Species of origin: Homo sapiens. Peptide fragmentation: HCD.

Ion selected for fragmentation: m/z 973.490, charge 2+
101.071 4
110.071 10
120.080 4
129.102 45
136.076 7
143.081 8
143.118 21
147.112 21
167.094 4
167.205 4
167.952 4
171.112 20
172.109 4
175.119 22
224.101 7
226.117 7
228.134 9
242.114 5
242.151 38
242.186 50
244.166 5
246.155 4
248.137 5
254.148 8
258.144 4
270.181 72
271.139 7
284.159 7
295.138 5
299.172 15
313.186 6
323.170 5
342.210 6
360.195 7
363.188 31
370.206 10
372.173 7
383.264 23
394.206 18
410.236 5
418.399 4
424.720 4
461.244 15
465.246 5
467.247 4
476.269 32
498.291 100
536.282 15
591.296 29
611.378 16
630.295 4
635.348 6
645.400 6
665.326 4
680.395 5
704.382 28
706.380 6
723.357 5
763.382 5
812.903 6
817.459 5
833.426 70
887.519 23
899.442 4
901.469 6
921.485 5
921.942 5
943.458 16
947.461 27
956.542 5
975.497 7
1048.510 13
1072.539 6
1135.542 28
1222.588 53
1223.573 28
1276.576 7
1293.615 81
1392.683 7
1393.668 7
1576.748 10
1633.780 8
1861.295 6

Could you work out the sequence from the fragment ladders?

The 2+ precursor at m/z 973.490 corresponds to a neutral mass of 1944.965 Da.

y series, read from the C-terminus, beginning at water plus a proton (19.018):
y1 175.119: +156.101 = R
y2 246.155: +71.036 = A
y3 360.195: +114.040 = N
y4 461.244: +101.049 = T
y? 833.426: +372.182 = residues not identified by this step
y? 947.461: +114.035 = N
y? 1048.510: +101.049 = T
y? 1135.542: +87.032 = S
y? 1222.588: +87.046 = S
y? 1293.615: +71.027 = A
y? 1392.683: +99.068 = V
y? 1576.748: +184.065 = a gap that may be P + S (this step gives no order)
y? 1633.780: +57.032 = G
Last y -> MH+ (whole peptide): 312.19 = possibly R + R

In the b series, reading runs from the N-terminus and begins at a proton (1.007):
b2 171.112: +170.105 = a gap that may be A + V, or G + L/I (this step gives no order)
b3 242.151: +71.039 = A
b4 313.186: +71.035 = A
b5 370.206: +57.020 = G

Reading, N- to C-terminus: <170.105>AAG<184.065>VASSTN<372.182>TNAR (unresolved stretches are given as masses).

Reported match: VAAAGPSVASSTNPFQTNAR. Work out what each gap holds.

- VA: calculated 170.106, observed 170.105
- PS: calculated 184.085, observed 184.065
- PFQ: calculated 372.180, observed 372.182
The whole peptide comes to 1944.965 Da, against 1944.965 measured.

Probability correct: 0.99
Annotated peaks:
101.071	imm(Q)
120.080	imm(F)
143.118	a2
171.112	b2
175.119	y1
224.101	internal GPS-H2O
226.117	internal AGP
242.114	internal GPS
242.151	b3
246.155	y2
258.144	internal SVA
271.139	internal AAAG
284.159	internal PSV
313.186	b4
342.210	a5
360.195	y3
370.206	b5
461.244	y4
536.282	b7-H2O
635.348	b8-H2O
706.380	b9-H2O
833.426	y7
947.461	y8
1048.510	y9
1135.542	y10
1222.588	y11
1276.576	y12-NH3
1293.615	y12
1392.683	y13
1576.748	y15
1633.780	y16